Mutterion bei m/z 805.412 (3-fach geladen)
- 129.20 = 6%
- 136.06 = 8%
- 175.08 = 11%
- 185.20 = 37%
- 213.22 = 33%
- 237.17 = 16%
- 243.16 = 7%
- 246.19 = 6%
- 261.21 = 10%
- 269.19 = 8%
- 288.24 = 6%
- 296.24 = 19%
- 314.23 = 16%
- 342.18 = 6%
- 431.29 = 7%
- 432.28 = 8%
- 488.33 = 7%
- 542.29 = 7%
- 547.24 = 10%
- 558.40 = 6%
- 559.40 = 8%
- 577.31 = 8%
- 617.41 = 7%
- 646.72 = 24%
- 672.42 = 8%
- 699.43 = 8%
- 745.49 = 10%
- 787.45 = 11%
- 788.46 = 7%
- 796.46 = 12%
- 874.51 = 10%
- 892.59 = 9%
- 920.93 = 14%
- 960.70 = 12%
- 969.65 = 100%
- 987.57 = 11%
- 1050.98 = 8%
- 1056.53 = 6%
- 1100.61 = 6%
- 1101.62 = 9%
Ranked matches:
#1 LVTYPGNYDQYLLEKEEALR (99%)
Cleavages seen: 13 of 19
Measured neutral mass: 2413.214 Da
Residues whose order the peaks leave open: L1-V2, N7-Y11, E17-A18
Peak annotations: 136.06 (immonium Y); 175.08 (y1); 185.20 (a2); 213.22 (b2); 288.24 (y2); 296.24 (b3-H2O); 314.23 (b3); 342.18 (y3-NH3); 488.33 (y4); 617.41 (y5); 646.72 (y16 3+); 745.49 (y6); 874.51 (y7); 892.59 (y14 2+); 920.93 (y15 2+); 960.70 (y16-H2O 2+); 969.65 (y16 2+); 987.57 (y8); 1050.98 (y17 2+); 1100.61 (y9); 1101.62 (y18 2+)

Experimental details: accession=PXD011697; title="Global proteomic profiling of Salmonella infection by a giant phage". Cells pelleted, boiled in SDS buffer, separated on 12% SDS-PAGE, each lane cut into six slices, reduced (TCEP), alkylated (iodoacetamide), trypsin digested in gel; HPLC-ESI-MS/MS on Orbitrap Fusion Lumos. Experimental condition: organism: Salmonella enterica serovar Typhimurium; material: cells; medium: M9CA medium with glucose. Proteolytic enzyme: trypsin. Tandem mass spectra were obtained on Orbitrap Fusion Lumos. Fragment m/z values are accurate only to about 0.5.